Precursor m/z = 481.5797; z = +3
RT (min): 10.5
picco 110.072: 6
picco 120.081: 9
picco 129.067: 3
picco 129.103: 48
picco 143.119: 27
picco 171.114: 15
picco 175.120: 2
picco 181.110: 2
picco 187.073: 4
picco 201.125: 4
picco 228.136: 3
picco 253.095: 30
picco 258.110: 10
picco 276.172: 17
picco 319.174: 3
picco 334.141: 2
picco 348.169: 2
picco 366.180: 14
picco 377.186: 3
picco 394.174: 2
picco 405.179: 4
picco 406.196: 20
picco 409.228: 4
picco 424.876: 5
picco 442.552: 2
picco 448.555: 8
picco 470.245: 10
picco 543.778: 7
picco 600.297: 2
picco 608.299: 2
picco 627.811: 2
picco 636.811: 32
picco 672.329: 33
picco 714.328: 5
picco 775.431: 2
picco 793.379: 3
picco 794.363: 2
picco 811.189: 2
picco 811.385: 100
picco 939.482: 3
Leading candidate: VAGEFKPGGGSHSGR
Estimated confidence: 99%
Not ruled out: -
PTMs: none
Theoretical neutral mass: 1441.7062 Da
Precursor mass error: +7.6 ppm
Bonds covered: 9 of 14
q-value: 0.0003
Measured neutral mass: 1441.717 Da
Specificity: one end was not made by the enzyme
Residues whose order the peaks leave open: G8-H12, S13-G14
What each peak is: 175.12 y1, 319.17 y3, 714.33 y8, 811.39 y9, 406.20 y9 2+, 939.48 y10, 470.25 y10 2+, 543.78 y11 2+, 608.30 y12 2+, 636.81 y13 2+, 424.88 y13 3+, 672.33 y14 2+, 448.56 y14 3+, 171.11 b2, 228.14 b3, 793.38 y9-H2O, 794.36 y9-NH3, 627.81 y13-H2O 2+, 143.12 a2, 129.07 internal AG, 187.07 internal GE, 258.11 internal AGE, 276.17 internal FK, 334.14 internal GEF, 405.18 internal AGEF, 110.07 Imm-H, 120.08 Imm-F

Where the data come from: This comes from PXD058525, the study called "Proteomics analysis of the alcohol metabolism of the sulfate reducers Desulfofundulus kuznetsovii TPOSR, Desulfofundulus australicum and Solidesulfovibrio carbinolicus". Recorded for this sample: material: cells; genotype: wild type; treatment: electron donor: ethanol; dose: 20 mM; medium: sulfate basal medium with cobalt and vitamin B12; time: mid-exponential phase. Digestion enzyme: trypsin. Mass spectrometer Orbitrap Exploris 480, fragmentation HCD.